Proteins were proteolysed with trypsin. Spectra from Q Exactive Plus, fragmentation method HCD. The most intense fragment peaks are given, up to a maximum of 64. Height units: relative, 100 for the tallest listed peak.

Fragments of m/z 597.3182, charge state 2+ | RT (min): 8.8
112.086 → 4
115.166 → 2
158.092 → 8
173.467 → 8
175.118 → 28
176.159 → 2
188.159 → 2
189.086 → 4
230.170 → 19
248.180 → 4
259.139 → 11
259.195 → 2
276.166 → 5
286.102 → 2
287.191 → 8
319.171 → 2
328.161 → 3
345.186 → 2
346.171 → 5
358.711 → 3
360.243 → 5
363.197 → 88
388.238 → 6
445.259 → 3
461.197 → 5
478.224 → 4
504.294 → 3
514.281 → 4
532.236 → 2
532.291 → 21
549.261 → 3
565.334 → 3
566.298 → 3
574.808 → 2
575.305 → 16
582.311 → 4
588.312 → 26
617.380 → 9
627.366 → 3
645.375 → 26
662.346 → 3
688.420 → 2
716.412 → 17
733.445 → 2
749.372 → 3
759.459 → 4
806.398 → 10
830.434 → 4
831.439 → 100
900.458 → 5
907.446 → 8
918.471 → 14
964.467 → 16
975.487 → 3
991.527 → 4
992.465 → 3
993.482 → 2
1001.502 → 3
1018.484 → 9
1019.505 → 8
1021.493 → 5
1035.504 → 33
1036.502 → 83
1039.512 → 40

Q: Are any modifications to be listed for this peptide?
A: Yes, specifically a TMT 6/10/11-plex tag on the N-terminus.

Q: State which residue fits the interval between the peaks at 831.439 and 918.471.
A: The separation is 87.032, consistent with serine (S) at residue mass 87.032.

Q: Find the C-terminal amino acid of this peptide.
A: R, arginine.

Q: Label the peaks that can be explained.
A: 112.086 R-NH3 immonium, 158.092 y1-NH3+, 175.118 y1+, 189.086 ST internal, 230.170 whole tag, 259.139 y2-NH3+, 259.195 a1+, 276.166 y2+, 287.191 b1+, 345.186 y3-H2O+, 346.171 y3-NH3+, 360.243 a2+, 363.197 y3+, 388.238 b2+, 445.259 b3+, 461.197 y4-NH3+, 478.224 y4+, 504.294 a4+, 514.281 b4-H2O+, 532.236 y5-NH3+, 532.291 b4+, 549.261 y5+, 588.312 precursor-H2O++, 617.380 a5+, 627.366 b5-H2O+, 645.375 b5+, 662.346 y6+, 688.420 a6+, 716.412 b6+, 749.372 y7+, 806.398 y8+, 831.439 b7+, 900.458 b8-H2O+, 907.446 y9+, 918.471 b8+, 1001.502 b9-H2O+

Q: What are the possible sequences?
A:
1. (tmt)-GTGSIADSTR, 99%

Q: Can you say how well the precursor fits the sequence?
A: The calculated m/z is 597.3198, so the error is -2.7 ppm.

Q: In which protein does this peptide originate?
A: Uncharacterized protein (CTHT_0013260, G0S1E0, Chaetomium thermophilum), residues 145 to 154.

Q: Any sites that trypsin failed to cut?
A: No missed cleavages.

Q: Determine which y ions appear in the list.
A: y1, y2, y3, y4, y5, y6, y7, y8 and y9.